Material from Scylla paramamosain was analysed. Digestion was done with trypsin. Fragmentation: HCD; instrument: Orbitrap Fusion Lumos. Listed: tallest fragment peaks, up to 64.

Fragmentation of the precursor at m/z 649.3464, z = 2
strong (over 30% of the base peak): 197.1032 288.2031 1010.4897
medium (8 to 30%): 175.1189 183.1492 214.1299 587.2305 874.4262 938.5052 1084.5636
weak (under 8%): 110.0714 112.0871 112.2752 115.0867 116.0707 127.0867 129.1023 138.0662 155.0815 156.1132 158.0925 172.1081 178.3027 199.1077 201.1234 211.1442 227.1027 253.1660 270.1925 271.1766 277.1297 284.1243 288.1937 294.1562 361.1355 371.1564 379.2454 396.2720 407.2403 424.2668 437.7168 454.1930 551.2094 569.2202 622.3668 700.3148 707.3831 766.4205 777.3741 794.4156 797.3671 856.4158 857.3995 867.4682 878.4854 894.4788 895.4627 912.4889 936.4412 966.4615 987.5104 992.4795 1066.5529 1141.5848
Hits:
#1 GRPLPEGSTDIR [0.99]
PTMs: none
Monoisotopic mass: 1296.6786 Da
Mass error: -0.3 ppm
Bonds covered: 9 of 11
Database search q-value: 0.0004
Taxon: Scylla paramamosain
Precursor neutral mass: 1296.678 Da
Ions assigned: {"imm. R-NH3": 112.0871, "y(1)-NH3": 158.0925, "y(1)": 175.1189, "PL-CO internal": 183.1492, "b(2)-NH3": 197.1032, "PE-CO internal": 199.1077, "PL internal": 211.1442, "b(2)": 214.1299, "PE internal": 227.1027, "y(2)-H2O": 270.1925, "y(2)-NH3": 271.1766, "PEG internal": 284.1243, "y(2)": 288.2031, "b(3)-NH3": 294.1562, "GSTD internal": 361.1355, "PEGS internal": 371.1564, "a(4)": 396.2720, "b(4)-NH3": 407.2403, "b(4)": 424.2668, "y(8)²⁺": 437.7168, "PEGSTD internal": 587.2305, "b(7)": 707.3831, "a(8)": 766.4205, "y(7)": 777.3741, "b(8)": 794.4156, "y(8)-H2O": 856.4158, "y(8)-NH3": 857.3995, "a(9)": 867.4682, "y(8)": 874.4262, "b(9)": 895.4627, "y(9)": 987.5104, "b(10)-H2O": 992.4795, "b(10)": 1010.4897, "y(10)-H2O": 1066.5529, "y(10)": 1084.5636}